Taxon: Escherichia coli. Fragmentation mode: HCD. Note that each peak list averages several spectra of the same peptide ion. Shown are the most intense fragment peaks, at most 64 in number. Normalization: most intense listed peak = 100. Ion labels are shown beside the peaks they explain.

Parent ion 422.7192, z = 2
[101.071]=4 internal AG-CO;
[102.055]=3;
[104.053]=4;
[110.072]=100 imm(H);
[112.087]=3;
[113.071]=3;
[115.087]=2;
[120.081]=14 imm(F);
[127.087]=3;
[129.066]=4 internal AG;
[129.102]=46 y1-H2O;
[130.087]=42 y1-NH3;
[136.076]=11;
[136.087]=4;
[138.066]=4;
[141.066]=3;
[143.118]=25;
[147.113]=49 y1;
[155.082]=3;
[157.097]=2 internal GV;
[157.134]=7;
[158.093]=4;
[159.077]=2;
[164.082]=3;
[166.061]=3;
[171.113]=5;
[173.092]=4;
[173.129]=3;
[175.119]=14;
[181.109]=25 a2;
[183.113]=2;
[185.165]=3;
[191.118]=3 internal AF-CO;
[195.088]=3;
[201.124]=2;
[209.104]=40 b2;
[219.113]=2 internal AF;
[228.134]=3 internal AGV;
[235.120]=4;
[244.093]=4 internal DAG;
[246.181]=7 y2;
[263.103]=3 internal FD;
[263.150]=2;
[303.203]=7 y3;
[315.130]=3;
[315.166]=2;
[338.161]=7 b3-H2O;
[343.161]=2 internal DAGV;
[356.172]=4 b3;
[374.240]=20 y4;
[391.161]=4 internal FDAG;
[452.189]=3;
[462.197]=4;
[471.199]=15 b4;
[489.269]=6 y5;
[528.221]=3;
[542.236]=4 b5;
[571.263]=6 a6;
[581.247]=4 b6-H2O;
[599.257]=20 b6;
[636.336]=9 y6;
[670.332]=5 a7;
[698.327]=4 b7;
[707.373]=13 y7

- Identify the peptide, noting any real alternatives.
  HAFDAGVK
Conf.: 99%

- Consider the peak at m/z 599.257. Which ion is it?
  The peak at m/z 599.257 is assigned to b6, which represents the first 6 residues (HAFDAG), charge 1+.

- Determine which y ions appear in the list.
  y1, y2, y3, y4, y5, y6 and y7.